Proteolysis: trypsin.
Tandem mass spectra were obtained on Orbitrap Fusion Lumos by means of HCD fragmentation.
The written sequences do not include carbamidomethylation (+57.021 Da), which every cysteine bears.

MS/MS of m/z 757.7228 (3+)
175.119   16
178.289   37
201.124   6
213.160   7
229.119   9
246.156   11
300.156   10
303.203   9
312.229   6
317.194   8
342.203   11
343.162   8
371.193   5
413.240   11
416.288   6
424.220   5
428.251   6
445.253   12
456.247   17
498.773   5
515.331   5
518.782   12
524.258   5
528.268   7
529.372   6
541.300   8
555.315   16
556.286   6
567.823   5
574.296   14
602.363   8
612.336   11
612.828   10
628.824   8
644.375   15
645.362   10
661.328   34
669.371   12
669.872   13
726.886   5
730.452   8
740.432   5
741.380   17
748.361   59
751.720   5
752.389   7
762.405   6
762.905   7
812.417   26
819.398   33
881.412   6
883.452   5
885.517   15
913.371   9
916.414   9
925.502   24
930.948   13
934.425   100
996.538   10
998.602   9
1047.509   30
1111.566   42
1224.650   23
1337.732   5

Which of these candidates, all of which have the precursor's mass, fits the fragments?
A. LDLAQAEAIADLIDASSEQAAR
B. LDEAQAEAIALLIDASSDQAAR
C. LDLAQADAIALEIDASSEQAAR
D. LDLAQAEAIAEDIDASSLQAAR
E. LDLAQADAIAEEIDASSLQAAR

The answer is A, LDLAQAEAIADLIDASSEQAAR.

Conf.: almost certain
Annotation: 175.119 [y1]; 201.124 [a2]; 229.119 [b2]; 246.156 [y2]; 300.156 [int DLA]; 317.194 [y3]; 342.203 [b3]; 371.193 [int AIAD]; 413.240 [b4]; 445.253 [y4]; 524.258 [y10²⁺]; 541.300 [b5]; 556.286 [y5-H2O]; 574.296 [y5]; 612.336 [b6]; 661.328 [y6]; 741.380 [b7]; 748.361 [y7]; 751.720 [precursor-H2O³⁺]; 812.417 [b8]; 819.398 [y8]; 916.414 [y9-H2O]; 925.502 [b9]; 934.425 [y9]; 996.538 [b10]; 1047.509 [y10]; 1111.566 [b11]; 1224.650 [b12]; 1337.732 [b13]